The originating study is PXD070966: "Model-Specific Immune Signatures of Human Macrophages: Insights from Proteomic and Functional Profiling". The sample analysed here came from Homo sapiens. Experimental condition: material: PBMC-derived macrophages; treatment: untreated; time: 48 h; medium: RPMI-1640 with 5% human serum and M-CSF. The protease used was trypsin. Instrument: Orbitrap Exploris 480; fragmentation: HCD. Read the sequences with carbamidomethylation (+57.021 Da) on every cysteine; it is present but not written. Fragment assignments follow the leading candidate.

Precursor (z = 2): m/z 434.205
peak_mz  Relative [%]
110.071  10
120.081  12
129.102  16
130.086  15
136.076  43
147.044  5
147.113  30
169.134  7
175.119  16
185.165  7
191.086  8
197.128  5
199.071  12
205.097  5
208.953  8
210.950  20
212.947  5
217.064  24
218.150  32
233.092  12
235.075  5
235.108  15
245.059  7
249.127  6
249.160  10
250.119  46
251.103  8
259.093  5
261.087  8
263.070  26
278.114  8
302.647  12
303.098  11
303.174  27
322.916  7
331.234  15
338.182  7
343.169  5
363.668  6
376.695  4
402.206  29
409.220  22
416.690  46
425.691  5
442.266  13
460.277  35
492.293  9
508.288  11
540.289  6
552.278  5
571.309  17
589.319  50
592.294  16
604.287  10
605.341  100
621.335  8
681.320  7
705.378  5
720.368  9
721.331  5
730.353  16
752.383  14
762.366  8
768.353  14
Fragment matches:
- 605.34: y5
- 136.08: immonium Y
- 402.21: precursor-CH4SO 2+
- 303.17: y5 2+
- 263.07: b2
- 409.22: y3
- 175.12: y1
- 199.07: b2-CH4SO
- 508.29: y4
- 720.37: y6
- 338.18: y2
- 245.06: b2-H2O
- 425.69: precursor-NH3 2+
- 235.08: a2
Candidate: M[Oxidation]DPVAYR (confidence 0.99)
Calculated monoisotopic mass: 866.3956 Da
Share of listed intensity explained: 32%
Bonds covered: 6 of 6
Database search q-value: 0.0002
Protein match: Glutamine--tRNA ligase (QARS1, P47897)
Observed mass: 866.395 Da
Residues the ladder does not order: none
Likely co-fragmented peptide: NYEEIAK (2+, m/z 433.72): y1 147.11, y2 218.15, b2 278.11, y3 331.23, y4 460.28, y5 589.32, y6 752.38